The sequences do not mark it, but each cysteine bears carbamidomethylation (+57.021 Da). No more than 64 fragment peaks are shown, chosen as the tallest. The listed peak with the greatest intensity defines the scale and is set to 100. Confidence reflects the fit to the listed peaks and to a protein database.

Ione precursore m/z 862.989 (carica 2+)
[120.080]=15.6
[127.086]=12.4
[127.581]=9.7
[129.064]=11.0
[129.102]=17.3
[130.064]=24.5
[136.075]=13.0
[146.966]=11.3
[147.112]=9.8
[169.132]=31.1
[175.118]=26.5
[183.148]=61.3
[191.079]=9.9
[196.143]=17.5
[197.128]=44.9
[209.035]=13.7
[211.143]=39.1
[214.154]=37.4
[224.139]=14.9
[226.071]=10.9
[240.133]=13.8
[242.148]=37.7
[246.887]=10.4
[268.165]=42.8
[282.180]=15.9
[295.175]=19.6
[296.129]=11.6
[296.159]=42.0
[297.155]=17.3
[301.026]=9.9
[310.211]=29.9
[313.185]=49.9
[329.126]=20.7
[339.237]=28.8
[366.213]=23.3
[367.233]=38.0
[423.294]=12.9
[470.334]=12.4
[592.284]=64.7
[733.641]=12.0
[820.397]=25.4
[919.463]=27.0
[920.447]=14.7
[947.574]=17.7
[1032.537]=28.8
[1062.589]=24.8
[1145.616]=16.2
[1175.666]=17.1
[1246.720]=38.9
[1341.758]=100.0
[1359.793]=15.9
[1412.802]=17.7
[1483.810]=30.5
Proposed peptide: QLAAPVLLVIDGSAMAR, confident, 99%
Share of listed intensity explained: 56%
Bonds covered: 9 of 16
From protein: Cobyrinate a,c-diamide synthase (cbiA, A0A0K2GBA6)
Protein positions: 112-128
Species: Nitrospira moscoviensis
Assigned peaks: {"y13": 1341.76, "y6": 592.28, "b3": 313.19, "internal PV": 197.13, "internal APV": 268.17, "b3-NH3": 296.16, "b2": 242.15, "a2": 214.15, "internal PV-CO": 169.13, "y15": 1483.81, "internal PVL": 310.21, "y10": 1032.54, "y9": 919.46, "y1": 175.12, "y8": 820.40, "b4-H2O": 366.21, "b3-H2O": 295.18, "y14": 1412.80, "y11": 1145.62, "b2-H2O": 224.14, "internal AAP": 240.13, "internal PVLL": 423.29}

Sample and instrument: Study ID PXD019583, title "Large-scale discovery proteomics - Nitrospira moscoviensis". Sample from Nitrospira moscoviensis. Soluble proteins: bead/sonication lysis, TCA precipitation, urea, DTT/IAM, trypsin, high pH RP fractionation (8 fractions). Membranes: French press, ultracentrifugation, DDM solubilisation, LysC/trypsin/chymotrypsin digests, Oasis HLB. Nano-LC DDA on Q Exactive Plus, duplicate injections. Recorded for this sample: run type: fraction series; strain: M-1; genome: NZ_CP011801.1; material: cells; medium: NOB mineral salts medium with nitrite; setting: membrane bioreactor, steady state; extract: soluble protein fraction, high pH reversed-phase fractionated; fraction: high pH fraction 7. The peptides come from proteins digested with trypsin.